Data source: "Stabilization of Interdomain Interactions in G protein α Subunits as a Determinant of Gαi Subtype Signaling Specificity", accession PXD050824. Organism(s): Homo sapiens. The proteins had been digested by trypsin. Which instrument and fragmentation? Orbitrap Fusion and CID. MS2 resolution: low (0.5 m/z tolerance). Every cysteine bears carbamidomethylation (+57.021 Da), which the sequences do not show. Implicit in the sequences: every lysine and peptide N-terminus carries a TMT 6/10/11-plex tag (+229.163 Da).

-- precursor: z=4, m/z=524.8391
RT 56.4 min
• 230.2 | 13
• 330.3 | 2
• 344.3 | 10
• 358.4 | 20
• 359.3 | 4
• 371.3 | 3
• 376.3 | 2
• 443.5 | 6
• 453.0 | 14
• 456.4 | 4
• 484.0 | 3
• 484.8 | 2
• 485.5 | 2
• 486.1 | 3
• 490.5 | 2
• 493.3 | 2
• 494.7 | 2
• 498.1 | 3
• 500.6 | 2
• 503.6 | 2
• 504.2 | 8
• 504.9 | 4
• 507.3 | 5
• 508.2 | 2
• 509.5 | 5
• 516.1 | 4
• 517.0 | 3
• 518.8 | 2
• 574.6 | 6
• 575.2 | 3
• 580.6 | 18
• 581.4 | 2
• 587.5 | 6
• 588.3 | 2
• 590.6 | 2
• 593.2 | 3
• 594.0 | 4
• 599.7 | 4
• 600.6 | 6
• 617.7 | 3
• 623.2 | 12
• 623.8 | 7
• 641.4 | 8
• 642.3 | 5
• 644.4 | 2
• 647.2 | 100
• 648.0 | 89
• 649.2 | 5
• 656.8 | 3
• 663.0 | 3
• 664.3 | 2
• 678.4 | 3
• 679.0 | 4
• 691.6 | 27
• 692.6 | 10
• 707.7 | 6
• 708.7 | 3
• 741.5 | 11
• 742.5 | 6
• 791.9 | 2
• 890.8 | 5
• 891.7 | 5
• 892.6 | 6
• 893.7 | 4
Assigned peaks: y1 at 376.3 | y2 at 490.5 | y3 at 587.5 | y4 at 644.4 | y5 at 741.5 | y5^2+ at 371.3 | y9^2+ at 691.6 | y10^3+ at 580.6 | b6^3+ at 453.0 | b8^3+ at 504.2 | a1 at 330.3 | y3 isotope at 588.3 | y5 isotope at 742.5
Matches:
1. QKPVSKPGPNK (secure)
Mods: only the fixed ones
Chemical formula: C84[13C]16H170N20[15N]4O23
Calculated mass: 2095.3289 Da
Mass error: -0.8 ppm
Share of listed intensity explained: 20%
Bond coverage: 7 of 10
Source protein: Leucine zipper protein 1 (LUZP1, Q86V48)
Order not fixed by the main ion series: P3-K6